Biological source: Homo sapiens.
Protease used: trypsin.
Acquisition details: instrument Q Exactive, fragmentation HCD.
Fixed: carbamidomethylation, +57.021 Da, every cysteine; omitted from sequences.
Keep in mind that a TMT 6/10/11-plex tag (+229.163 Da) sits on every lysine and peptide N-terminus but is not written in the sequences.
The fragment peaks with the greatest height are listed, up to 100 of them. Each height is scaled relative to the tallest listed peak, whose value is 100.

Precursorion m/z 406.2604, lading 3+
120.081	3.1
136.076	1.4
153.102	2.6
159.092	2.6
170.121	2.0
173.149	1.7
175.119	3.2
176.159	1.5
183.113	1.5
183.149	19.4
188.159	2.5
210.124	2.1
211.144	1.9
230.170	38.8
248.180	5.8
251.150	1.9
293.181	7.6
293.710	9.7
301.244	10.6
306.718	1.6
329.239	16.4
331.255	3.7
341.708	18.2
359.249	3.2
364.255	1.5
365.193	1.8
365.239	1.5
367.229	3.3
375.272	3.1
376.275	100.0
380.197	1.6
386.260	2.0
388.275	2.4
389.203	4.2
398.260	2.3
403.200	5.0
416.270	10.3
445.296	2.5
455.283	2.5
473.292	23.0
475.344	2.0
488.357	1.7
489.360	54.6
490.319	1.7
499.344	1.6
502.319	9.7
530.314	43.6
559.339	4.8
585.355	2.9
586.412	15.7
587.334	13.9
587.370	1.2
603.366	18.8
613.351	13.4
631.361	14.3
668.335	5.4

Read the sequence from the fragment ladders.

The precursor at m/z 406.2604 with charge 3+ has a neutral mass of 1215.759 Da.

y series, C-terminal residue first, counted from water plus a proton (19.018):
y1 376.275: +357.257 = K(+229.16)
y2 489.360: +113.085 = L/I
y3 586.412: +97.052 = P
How far from the last y ion to MH+? 630.35 = an unassigned stretch

b series, read from the N-terminus, beginning at a proton (1.007):
b1 329.239: +328.232 = V with the terminal +229.16
b2 416.270: +87.031 = S
b3 473.292: +57.022 = G
b4 530.314: +57.022 = G
b5 631.361: +101.047 = T
The gap from the last b ion to the whole peptide (MH+, less water) is 567.40, which corresponds to an unassigned stretch

The match is the peptide VSGGTPIK. Its calculated mass is 1215.759 Da. The steps do not tell L from I, so the letters chosen there are not shown by the ladders.

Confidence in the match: almost certain
Ions assigned: y1 = 376.28, y2 = 489.36, y3 = 586.41, y3^2 = 293.71, b1 = 329.24, b2 = 416.27, b3 = 473.29, b4 = 530.31, b5 = 631.36, y1-NH3 = 359.25, b2-H2O = 398.26, b3-H2O = 455.28, b5-H2O = 613.35, a1 = 301.24, a2 = 388.28, a3 = 445.30, a4 = 502.32, a5 = 603.37, internal PI-CO = 183.15, internal PI = 211.14, whole tag = 230.17